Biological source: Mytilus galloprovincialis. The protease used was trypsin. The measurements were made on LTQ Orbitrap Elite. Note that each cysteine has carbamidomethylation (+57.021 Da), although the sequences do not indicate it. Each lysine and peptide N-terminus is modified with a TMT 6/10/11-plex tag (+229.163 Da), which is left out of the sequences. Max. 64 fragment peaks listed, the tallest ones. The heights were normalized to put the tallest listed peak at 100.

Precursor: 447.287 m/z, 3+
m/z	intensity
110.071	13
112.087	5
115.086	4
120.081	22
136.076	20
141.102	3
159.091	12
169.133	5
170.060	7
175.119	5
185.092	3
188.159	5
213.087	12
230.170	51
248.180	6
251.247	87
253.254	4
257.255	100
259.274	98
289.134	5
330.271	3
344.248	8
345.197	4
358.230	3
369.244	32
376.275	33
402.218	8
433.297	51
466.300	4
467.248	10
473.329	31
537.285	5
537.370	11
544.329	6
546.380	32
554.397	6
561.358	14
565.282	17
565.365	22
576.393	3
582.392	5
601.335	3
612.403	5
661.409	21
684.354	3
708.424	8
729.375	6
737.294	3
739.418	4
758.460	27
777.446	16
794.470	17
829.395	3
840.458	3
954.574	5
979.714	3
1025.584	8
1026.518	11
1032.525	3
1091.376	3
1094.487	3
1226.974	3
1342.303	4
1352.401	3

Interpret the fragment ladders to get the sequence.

The precursor is at m/z 447.287, its charge is 3+, and its neutral mass is 1338.839 Da.

y ladder as read from the C-terminus, with water plus a proton (19.018) as the base:
y1 376.275: +357.257 = K(+229.16)
y2 433.297: +57.022 = G
y3 546.380: +113.083 = L/I
y4 661.409: +115.029 = D
y5 758.460: +97.051 = P
y7 954.574: +196.114 = a gap (could be P + V, in either order)
From the final y ion to the whole peptide (MH+): 385.27 = R with the terminal +229.16

b series from the N-terminal end, starting value H+ (1.007):
b? 582.392: +581.385 = residues left unassigned
b? 794.470: +212.078 = a gap (could be D + P, in either order)
Subtracting water and the last b ion from MH+: 527.37 = residues left unassigned

From these steps alone: R<196.114>PDLGK. L = Leu or Ile.

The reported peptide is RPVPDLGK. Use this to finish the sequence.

196.114: PV, 196.121 by calculation
Total: 1338.839 Da calculated, 1338.839 Da from the precursor.

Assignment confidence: 0.99
Peak labels:
m/z 433.297: y2
m/z 230.170: cleaved tag
m/z 376.275: y1
m/z 546.380: y3
m/z 758.460: y5
m/z 565.365: b3-NH3
m/z 661.409: y4
m/z 794.470: b5
m/z 777.446: b5-NH3
m/z 554.397: a3
m/z 954.574: y7
m/z 112.087: imm. R-NH3
m/z 582.392: b3
m/z 466.300: b2-NH3